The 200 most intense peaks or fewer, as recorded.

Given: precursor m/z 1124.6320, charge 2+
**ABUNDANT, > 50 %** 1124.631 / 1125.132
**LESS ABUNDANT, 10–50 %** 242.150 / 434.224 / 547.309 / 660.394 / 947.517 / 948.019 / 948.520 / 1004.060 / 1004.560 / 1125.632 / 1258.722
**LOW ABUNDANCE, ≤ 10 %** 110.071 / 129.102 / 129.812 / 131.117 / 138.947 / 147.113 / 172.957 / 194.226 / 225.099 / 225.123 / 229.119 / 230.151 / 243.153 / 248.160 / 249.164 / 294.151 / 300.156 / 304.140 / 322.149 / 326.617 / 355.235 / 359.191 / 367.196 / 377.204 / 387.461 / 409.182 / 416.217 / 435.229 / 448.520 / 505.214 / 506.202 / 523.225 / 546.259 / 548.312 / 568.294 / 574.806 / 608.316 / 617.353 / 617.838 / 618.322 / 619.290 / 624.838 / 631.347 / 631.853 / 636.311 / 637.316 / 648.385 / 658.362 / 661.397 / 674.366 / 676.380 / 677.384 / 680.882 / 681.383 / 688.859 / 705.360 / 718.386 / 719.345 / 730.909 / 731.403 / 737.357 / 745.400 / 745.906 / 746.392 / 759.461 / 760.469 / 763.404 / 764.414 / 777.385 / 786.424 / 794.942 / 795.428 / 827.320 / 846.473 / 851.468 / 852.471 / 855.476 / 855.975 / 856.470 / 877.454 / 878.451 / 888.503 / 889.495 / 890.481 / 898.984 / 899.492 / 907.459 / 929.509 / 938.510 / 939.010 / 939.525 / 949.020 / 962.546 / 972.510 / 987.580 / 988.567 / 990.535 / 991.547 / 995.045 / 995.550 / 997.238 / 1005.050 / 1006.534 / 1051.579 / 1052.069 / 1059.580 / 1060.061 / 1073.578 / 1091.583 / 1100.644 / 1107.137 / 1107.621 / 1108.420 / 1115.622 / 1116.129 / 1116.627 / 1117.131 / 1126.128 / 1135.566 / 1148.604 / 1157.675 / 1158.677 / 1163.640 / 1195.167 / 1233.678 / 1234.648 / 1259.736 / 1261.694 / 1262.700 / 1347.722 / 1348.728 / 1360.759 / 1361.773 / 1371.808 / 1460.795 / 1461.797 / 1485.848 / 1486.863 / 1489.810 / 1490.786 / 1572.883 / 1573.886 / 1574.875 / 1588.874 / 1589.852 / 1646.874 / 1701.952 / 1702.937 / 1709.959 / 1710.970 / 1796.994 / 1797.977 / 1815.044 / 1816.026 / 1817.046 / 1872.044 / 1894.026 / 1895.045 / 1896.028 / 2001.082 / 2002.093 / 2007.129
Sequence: IQLPSHSNITGIVEVILGETK (0.99)
PTMs: none
Chemical formula: C100H170N26O32
Calculated monoisotopic mass: 2247.2474 Da
Precursor error: +0.9 ppm
Matched intensity: 89%
Source protein: Tribbles homolog 1 (TRIB1, Q96RU8)
Organism: Homo sapiens
Precursor neutral mass: 2247.249 Da
Order not fixed by the main ion series: I1-Q2
Peaks accounted for: 147.113: y1 +K, 248.160: y2 +T, 377.204: y3 +E, 434.224: y4 +G, 547.309: y5 +L, 660.394: y6 +I, 759.461: y7 +V, 888.503: y8 +E, 987.580: y9 +V, 1100.644: y10 +I, 1157.675: y11 +G, 1258.722: y12 +T, 1371.808: y13 +I, 1485.848: y14 +N, 1572.883: y15 +S, 1709.959: y16 +H, 855.476: y16++, 1796.994: y17 +S, 898.984: y17++, 1894.026: y18 +P, 947.517: y18++, 2007.129: y19 +L, 1004.060: y19++, 242.150: b2 +IQ, 355.235: b3 +L, 676.380: b6 +PSH, 763.404: b7 +S, 877.454: b8 +N, 990.535: b9 +I, 1091.583: b10 +T, 1148.604: b11 +G, 574.806: b11++, 1261.694: b12 +I, 631.347: b12++, 1360.759: b13 +V, 680.882: b13++, 1489.810: b14 +E, 745.400: b14++, 1588.874: b15 +V, 794.942: b15++, 1701.952: b16 +I, 1815.044: b17 +L, 1872.044: b18 +G, 2001.082: b19 +E, 1051.579: b20++ +T, 129.102: y1-H2O, 230.151: y2-H2O, 359.191: y3-H2O, 416.217: y4-H2O, 846.473: y16-H2O++, 890.481: y17-NH3++, 938.510: y18-H2O++, 995.045: y19-H2O++, 995.550: y19-NH3++, 1059.580: y20-NH3++, 225.123: b2-NH3, 658.362: b6-H2O, 746.392: b7-NH3, 1073.578: b10-H2O, 786.424: b15-NH3++, 648.385: a6, 962.546: a9, 1461.797: a14, 1115.622: precursor-H2O++, 1124.631: precursor++, 225.099: SH internal, 229.119: VE internal, 300.156: LGE internal, 304.140: PSH-H2O internal, 322.149: PSH internal, 409.182: PSHS internal, 523.225: PSHSN internal, 636.311: PSHSNI internal, 110.071: immonium H, 243.153: b2 isotope, 249.164: y2 isotope, 435.229: y4 isotope, 548.312: y5 isotope, 631.853: b12++ isotope, 637.316: PSHSNI internal isotope, 661.397: y6 isotope, 677.384: b6 isotope, 681.383: b13++ isotope, 745.906: b14++ isotope, 760.469: y7 isotope, 764.414: b7 isotope, 855.975: y16++ isotope, 856.470: y16++ 2nd isotope, 878.451: b8 isotope, 899.492: y17++ isotope, 939.010: y18-H2O++ isotope, 948.019: y18++ isotope, 948.520: y18++ 2nd isotope, 949.020: y18++ 3rd isotope, 991.547: b9 isotope, 1004.560: y19++ isotope, 1116.129: precursor-H2O++ isotope, 1116.627: precursor-H2O++ 2nd isotope, 1117.131: precursor-H2O++ 3rd isotope, 1125.132: precursor++ isotope, 1125.632: precursor++ 2nd isotope, 1126.128: precursor++ 3rd isotope, 1158.677: y11 isotope, 1259.736: y12 isotope, 1262.700: b12 isotope, 1361.773: b13 isotope, 1486.863: y14 isotope, 1573.886: y15 isotope, 1710.970: y16 isotope, 1895.045: y18 isotope, 2002.093: b19 isotope

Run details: The sample is from Homo sapiens. Peptide fragmentation: HCD.